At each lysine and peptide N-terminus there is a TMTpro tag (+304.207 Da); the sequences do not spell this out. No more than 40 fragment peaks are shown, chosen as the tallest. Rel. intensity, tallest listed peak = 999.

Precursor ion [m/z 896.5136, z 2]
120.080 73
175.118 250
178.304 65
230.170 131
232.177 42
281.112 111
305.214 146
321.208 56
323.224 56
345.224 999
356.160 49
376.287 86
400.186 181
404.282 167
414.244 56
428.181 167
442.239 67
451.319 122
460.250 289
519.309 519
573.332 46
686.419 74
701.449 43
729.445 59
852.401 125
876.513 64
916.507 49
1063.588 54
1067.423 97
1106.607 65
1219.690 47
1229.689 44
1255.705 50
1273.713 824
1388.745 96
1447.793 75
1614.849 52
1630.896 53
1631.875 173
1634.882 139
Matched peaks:
175.118 → y1
345.224 → y3
460.250 → y4
573.332 → y5
686.419 → y6
916.507 → y8
1273.713 → y11
1388.745 → y12
404.282 → b1
519.309 → b2
729.445 → b4
876.513 → b5
1106.607 → b7
1219.690 → b8
1447.793 → b10
442.239 → y4-H2O
1255.705 → y11-H2O
376.287 → a1
701.449 → a4
120.080 → immonium F
305.214 → cleaved tag
Best hit: VDPLFTELLN(+0.98)GIR
Probability correct: 99%
Mass error: +1.3 ppm
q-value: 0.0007
Organism: Mus musculus
Observed mass: 1791.013 Da

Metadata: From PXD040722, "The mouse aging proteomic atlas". The biological material was derived from Mus musculus. Digested with trypsin. Source instrument: Orbitrap Fusion Lumos.